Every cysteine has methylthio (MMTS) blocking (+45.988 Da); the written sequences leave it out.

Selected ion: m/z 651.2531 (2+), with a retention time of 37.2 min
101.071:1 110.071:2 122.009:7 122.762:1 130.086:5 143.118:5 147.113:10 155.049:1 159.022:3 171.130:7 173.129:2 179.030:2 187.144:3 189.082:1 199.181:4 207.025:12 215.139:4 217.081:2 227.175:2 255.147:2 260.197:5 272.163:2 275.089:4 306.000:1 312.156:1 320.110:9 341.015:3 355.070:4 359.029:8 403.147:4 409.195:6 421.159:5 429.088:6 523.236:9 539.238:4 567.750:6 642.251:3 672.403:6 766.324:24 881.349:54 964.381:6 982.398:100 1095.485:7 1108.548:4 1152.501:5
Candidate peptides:
1. CGLTDNENCLK | high, 99%
Mods: only the fixed ones; Precursor mass error: -0.3 ppm; Protein's organism: Homo sapiens; Observed mass: 1300.492 Da
Peak identities: 122.009 a1, 130.086 y1-NH3, 147.113 y1, 179.030 a2, 187.144 int(LT-CO), 207.025 b2, 215.139 int(LT), 217.081 int(TD), 260.197 y2, 320.110 b3, 403.147 b4-H2O, 409.195 y3, 421.159 b4, 523.236 y4, 539.238 y9-H2O^2, 567.750 y10-H2O^2, 642.251 parent-H2O^2, 766.324 y6, 881.349 y7, 964.381 y8-H2O, 982.398 y8, 1095.485 y9, 1152.501 y10

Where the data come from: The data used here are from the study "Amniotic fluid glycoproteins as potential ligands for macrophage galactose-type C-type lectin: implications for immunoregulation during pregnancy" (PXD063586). Organism of origin: Homo sapiens. Recorded for this sample: material: amniotic fluid. The peptides come from proteins digested with trypsin. Measurements were performed with Orbitrap Exploris 480 as the instrument.